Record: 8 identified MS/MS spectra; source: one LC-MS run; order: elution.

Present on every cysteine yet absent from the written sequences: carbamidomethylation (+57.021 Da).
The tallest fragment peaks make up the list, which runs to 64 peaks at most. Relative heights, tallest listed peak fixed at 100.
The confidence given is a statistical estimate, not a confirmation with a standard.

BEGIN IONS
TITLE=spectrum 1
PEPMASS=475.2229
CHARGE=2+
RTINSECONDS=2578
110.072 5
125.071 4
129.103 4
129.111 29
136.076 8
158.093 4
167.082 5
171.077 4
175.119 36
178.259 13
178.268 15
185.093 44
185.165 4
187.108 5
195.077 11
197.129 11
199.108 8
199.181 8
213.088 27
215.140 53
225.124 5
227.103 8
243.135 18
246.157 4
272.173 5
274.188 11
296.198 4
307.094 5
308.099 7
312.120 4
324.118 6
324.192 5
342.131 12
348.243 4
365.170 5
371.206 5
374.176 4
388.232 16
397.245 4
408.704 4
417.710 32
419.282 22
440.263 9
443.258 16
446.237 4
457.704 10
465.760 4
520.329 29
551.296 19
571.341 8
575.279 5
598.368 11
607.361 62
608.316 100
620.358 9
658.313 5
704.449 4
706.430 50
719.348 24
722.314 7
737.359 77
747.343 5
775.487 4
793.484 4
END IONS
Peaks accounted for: imm. Y = 136.076, y1-NH3 = 158.093, y1 = 175.119, a2 = 185.093, b2-H2O = 195.077, internal PE-CO = 199.108, b2 = 213.088, internal PE = 227.103, y2 = 274.188, b3-H2O = 324.118, b3 = 342.131, y3-NH3 = 371.206, y3 = 388.232, y7-H2O 2+ = 408.704, y7 2+ = 417.710, y4 = 551.296, y5 = 608.316, y6-H2O = 719.348, y6 = 737.359
Top hit: DPEGYNVR [almost certain]
Mods: none; Formula: C40H60N12O15; Precursor error: +1.2 ppm; Protein: Probable O-linked GlcNAc transferase protein (RHE_CH03608, Q2K473)

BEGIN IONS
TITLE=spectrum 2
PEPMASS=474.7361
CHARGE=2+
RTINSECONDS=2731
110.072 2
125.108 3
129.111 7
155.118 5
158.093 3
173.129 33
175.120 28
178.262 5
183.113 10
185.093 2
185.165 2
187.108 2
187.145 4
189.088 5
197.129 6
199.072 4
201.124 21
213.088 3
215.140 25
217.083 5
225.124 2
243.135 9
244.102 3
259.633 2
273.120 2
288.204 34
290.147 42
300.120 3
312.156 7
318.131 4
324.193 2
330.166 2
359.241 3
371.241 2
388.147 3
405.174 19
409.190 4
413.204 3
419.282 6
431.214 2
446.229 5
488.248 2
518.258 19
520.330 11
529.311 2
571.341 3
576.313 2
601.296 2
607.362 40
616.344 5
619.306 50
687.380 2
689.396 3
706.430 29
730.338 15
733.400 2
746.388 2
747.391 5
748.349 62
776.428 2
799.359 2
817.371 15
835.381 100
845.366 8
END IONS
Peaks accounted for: y1-NH3 = 158.093, a2 = 173.129, y1 = 175.120, b2-H2O = 183.113, internal TL-CO = 187.145, internal SE-CO = 189.088, internal TL-H2O = 197.129, internal SE-H2O = 199.072, b2 = 201.124, internal TL = 215.140, internal SE = 217.083, y4 2+ = 259.633, y2-NH3 = 273.120, y2 = 290.147, internal SET-H2O = 300.120, b3-H2O = 312.156, internal SET = 318.131, b3 = 330.166, y3-NH3 = 388.147, y3 = 405.174, y7-H2O 2+ = 409.190, b4-H2O = 413.204, b4 = 431.214, y4 = 518.258, y5-H2O = 601.296, y5 = 619.306, y6-H2O = 730.338, y6 = 748.349, y7-H2O = 817.371, y7 = 835.381
Top hit: LSETLDDR [almost certain]
Mods: none; Formula: C38H65N11O17; Precursor error: +1.7 ppm; Protein: Hypothetical conserved protein (RHE_CH02340, Q2K7R6)

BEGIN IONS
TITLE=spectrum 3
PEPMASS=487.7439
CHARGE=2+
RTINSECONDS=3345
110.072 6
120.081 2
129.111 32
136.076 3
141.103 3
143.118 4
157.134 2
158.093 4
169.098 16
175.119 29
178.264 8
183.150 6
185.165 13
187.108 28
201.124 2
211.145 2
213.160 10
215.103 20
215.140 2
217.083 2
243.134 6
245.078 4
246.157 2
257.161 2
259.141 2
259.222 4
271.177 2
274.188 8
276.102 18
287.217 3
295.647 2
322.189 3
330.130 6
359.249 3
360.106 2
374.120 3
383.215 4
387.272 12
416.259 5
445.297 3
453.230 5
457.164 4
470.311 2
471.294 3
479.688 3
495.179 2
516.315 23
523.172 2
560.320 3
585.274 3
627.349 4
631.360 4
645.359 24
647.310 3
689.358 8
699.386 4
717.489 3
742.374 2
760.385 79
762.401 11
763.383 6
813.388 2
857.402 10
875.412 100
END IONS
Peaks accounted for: y1-NH3 = 158.093, y1 = 175.119, internal LV-CO = 185.165, a2 = 187.108, internal LV = 213.160, b2 = 215.103, internal EL-CO = 215.140, internal DE-CO = 217.083, internal EL = 243.134, internal DE = 245.078, y2-NH3 = 257.161, y2 = 274.188, b3 = 330.130, internal DDE = 360.106, internal DEE = 374.120, y3 = 387.272, y4 = 516.315, y5-H2O = 627.349, y5 = 645.359, y6-H2O = 742.374, y6 = 760.385, y7-H2O = 857.402, y7 = 875.412
Top hit: VDDEELVR [almost certain]
Mods: none; Formula: C40H67N11O17; Precursor error: +1.6 ppm; Protein: Adenylate kinase (adk, Q2K9J5)

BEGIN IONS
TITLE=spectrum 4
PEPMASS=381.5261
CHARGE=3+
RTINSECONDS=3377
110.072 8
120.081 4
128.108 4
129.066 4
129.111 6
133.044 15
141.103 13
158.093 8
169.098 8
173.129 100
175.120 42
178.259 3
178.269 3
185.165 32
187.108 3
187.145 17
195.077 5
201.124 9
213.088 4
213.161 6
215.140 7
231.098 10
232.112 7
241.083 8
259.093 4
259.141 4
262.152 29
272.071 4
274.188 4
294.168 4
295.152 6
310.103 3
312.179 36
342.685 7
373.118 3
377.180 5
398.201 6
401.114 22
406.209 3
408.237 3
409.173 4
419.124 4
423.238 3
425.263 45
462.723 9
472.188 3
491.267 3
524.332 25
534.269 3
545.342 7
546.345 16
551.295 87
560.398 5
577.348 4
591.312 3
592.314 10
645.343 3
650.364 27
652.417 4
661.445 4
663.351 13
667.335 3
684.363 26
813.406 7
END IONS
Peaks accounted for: imm. H = 110.072, imm. C(cam) = 133.044, y1-NH3 = 158.093, a2 = 173.129, y1 = 175.120, internal VI-CO = 185.165, b2 = 201.124, internal VI = 213.161, internal EE-CO = 231.098, internal EE-H2O = 241.083, internal EE = 259.093, y2-H2O = 294.168, y2-NH3 = 295.152, y2 = 312.179, y5 2+ = 342.685, y6-H2O 2+ = 398.201, internal EEC-H2O = 401.114, y3-NH3 = 408.237, internal EEC = 419.124, y3 = 425.263, y7-H2O 2+ = 462.723, y4 = 524.332, y5-NH3 = 667.335, y5 = 684.363, y6 = 813.406
Top hit: SLEECVIHR [almost certain]
Mods: only the fixed ones; Formula: C47H79N15O16S; Precursor error: +1.3 ppm; Protein: Serine acetyltransferase (cysE1, Q2K8Z7)

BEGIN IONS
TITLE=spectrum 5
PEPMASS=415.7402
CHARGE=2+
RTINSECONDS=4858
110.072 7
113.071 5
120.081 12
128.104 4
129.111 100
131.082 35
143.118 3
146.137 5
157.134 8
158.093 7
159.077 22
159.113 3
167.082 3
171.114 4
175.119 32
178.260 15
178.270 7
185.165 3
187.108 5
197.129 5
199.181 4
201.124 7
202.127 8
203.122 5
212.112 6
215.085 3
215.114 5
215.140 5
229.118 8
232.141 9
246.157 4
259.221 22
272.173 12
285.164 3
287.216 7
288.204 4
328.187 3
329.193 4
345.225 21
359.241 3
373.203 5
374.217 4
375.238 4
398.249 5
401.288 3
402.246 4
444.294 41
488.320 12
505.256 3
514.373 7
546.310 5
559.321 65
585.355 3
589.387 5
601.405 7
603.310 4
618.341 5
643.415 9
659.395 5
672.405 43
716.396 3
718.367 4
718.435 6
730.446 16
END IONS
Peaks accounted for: a2 = 131.082, internal IG-CO = 143.118, y1-NH3 = 158.093, b2 = 159.077, internal IG = 171.114, y1 = 175.119, internal LD-CO = 201.124, y2-NH3 = 215.114, internal LD = 229.118, y2 = 232.141, internal LDV = 328.187, y3 = 345.225, y4 = 444.294, y5 = 559.321, y6 = 672.405
Top hit: SALDVIGR [almost certain]
Mods: none; Formula: C35H63N11O12; Precursor error: +0.1 ppm; Protein: Efflux pump membrane transporter (RHE_CH03412, Q2K4R7)

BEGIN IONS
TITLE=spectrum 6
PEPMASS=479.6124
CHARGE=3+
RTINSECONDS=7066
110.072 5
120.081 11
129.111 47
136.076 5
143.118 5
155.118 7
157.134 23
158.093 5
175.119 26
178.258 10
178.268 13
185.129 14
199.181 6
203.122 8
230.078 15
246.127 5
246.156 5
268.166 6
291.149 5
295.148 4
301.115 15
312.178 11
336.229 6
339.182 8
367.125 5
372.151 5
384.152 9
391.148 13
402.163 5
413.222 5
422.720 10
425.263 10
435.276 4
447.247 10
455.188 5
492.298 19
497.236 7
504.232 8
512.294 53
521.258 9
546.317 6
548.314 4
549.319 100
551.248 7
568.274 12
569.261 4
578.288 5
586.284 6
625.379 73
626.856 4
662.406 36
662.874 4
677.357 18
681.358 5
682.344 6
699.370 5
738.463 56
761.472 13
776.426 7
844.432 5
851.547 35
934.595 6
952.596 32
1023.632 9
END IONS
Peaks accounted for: imm. H = 110.072, a2 = 157.134, y1-NH3 = 158.093, y1 = 175.119, b2 = 185.129, internal DN = 230.078, internal ADN = 301.115, y2 = 312.178, internal ADNA = 372.151, internal DNAT = 402.163, y3 = 425.263, y4 = 512.294, b6-H2O = 568.274, b6-NH3 = 569.261, b6 = 586.284, y5 = 625.379, y11 2+ = 626.856, b7-H2O = 681.358, b7-NH3 = 682.344, b7 = 699.370, y6 = 738.463, y7 = 851.547, y8 = 952.596, y9 = 1023.632
Top hit: IADNATLILSLHR [almost certain]
Mods: none; Formula: C63H109N19O19; Precursor error: +0.5 ppm; Protein: Adenylosuccinate synthetase (purA, Q2K4X9)

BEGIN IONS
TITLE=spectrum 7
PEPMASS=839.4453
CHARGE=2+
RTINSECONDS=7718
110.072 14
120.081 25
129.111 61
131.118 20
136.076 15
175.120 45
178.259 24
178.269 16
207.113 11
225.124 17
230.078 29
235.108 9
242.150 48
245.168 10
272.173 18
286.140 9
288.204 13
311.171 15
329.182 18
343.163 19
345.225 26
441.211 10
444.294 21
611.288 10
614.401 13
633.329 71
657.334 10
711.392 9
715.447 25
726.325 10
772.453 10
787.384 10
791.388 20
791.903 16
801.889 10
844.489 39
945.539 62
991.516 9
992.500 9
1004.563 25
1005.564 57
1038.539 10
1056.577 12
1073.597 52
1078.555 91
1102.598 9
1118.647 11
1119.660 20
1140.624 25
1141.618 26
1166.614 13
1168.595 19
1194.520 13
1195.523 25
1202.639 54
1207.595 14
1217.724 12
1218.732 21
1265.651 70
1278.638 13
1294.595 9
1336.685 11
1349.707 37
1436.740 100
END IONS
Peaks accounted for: imm. F = 120.081, y1 = 175.120, b2-NH3 = 225.124, b2 = 242.150, y2 = 288.204, b3-H2O = 311.171, b3 = 329.182, y3 = 345.225, y4 = 444.294, y6 = 614.401, y7 = 715.447, y8 = 844.489, y9 = 945.539, y10-NH3 = 1056.577, y10 = 1073.597, y11 = 1202.639, y12 = 1349.707, y13 = 1436.740
Top hit: LQSFEQTETAVVGLR [almost certain]
Mods: none; Formula: C73H120N20O25; Precursor error: +1.6 ppm; Protein: Coproporphyrinogen-III oxidase (hemNf, Q2JYC8)

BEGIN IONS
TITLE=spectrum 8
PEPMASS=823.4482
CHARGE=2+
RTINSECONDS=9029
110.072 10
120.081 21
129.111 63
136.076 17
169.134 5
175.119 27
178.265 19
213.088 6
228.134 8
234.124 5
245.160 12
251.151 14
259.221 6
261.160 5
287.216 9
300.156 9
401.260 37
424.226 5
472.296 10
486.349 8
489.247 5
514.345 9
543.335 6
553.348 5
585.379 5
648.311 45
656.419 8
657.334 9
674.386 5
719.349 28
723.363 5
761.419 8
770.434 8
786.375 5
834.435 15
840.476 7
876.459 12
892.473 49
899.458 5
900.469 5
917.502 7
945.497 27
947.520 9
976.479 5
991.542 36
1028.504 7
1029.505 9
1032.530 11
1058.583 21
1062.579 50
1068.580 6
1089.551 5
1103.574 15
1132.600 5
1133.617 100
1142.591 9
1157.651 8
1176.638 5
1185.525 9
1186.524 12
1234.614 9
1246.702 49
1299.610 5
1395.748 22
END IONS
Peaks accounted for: imm. F = 120.081, y1 = 175.119, b5 = 489.247, y9 = 945.497, y10 = 1058.583, y11 = 1157.651
Top hit: VFGGQVIGQALMAAQR [highly likely]
Mods: none; Formula: C72H120N22O20S; Precursor error: +2.9 ppm; Protein: Acyl-CoA thioesterase 2 (tesB, Q2K366)

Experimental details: Sample from Rhizobium etli CFN 42. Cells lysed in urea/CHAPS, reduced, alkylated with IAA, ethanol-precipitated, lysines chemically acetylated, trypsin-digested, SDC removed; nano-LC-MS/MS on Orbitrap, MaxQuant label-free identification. Sample conditions: strain: CFN42; material: free-living cells; setting: free-living culture; time: 6 h growth; medium: minimal medium with ammonium chloride and succinate. Digestion protease: trypsin. Fragmentation was carried out by HCD, with LTQ as the instrument.